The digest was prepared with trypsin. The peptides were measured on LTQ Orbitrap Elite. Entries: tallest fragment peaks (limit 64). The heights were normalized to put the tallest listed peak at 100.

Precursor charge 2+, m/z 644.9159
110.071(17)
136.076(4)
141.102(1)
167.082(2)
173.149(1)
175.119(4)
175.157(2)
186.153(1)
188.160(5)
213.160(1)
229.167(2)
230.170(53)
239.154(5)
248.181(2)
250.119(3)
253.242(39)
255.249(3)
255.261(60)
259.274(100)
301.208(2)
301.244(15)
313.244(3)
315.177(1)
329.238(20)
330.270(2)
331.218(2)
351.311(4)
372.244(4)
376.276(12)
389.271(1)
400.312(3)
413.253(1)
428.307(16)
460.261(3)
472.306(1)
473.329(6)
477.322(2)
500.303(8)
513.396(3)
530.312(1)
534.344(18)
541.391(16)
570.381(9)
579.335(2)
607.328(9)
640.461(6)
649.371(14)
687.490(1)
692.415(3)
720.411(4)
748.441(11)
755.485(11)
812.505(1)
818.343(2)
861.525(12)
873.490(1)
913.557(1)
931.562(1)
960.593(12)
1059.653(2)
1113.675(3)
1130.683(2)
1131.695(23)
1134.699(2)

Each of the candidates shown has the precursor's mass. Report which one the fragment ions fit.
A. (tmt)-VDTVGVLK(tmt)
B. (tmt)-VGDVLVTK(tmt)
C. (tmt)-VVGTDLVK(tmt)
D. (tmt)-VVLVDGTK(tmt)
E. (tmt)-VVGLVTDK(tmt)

(tmt)-VVLVDGTK(tmt), listed as D. Looking at matched b and y ions, we get 4 for A, 6 for B, 6 for C, 14 for D and 6 for E.

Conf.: 0.99
Peaks accounted for:
230.170 → tag ion
301.244 → a1
329.238 → b1
376.276 → y1
400.312 → a2
428.307 → b2
477.322 → y2
513.396 → a3
534.344 → y3
541.391 → b3
640.461 → b4
649.371 → y4
748.441 → y5
755.485 → b5
812.505 → b6
861.525 → y6
913.557 → b7
960.593 → y7